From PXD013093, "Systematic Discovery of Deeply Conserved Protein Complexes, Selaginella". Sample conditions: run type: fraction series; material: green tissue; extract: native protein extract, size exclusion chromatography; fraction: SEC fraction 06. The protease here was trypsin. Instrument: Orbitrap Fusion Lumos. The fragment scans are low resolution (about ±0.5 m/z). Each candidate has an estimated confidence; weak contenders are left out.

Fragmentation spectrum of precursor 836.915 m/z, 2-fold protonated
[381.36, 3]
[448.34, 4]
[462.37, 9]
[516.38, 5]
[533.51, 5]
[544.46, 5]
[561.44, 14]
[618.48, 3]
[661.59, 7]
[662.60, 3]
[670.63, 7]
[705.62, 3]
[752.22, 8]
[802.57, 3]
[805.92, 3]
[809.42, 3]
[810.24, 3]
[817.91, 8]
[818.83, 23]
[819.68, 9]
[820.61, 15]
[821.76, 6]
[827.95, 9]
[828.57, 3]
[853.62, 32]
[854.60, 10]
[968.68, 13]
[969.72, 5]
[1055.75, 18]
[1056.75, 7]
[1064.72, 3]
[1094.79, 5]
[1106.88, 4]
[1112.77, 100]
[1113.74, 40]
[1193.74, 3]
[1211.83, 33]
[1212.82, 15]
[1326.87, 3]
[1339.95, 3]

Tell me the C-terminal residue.
Lysine (K).

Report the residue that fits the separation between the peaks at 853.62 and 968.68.
Between the peaks lies a gap of 115.06, matching aspartate (D), for which the residue mass is 115.03.

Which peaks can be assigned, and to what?
* 462.37 = y4 or b4
* 533.51 = a5
* 544.46 = b5-17
* 561.44 = b5
* 618.48 = b6
* 661.59 = y12-18^2+
* 670.63 = y12^2+
* 705.62 = b7
* 752.22 = y13^2+
* 802.57 = b8-18
* 820.61 = b8
* 821.76 = b8 M+1
* 827.95 = precursor-18^2+
* 853.62 = y7
* 854.60 = y7 M+1
* 968.68 = y8
* 969.72 = y8 M+1
* 1055.75 = y9
* 1056.75 = y9 M+1
* 1064.72 = b10
* 1094.79 = y10-18
* 1112.77 = y10
* 1113.74 = y10 M+1
* 1211.83 = y11
* 1212.82 = y11 M+1
* 1326.87 = b12
* 1339.95 = y12

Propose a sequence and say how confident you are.
LGYQVGSDPFFDTVK (very high, 99%)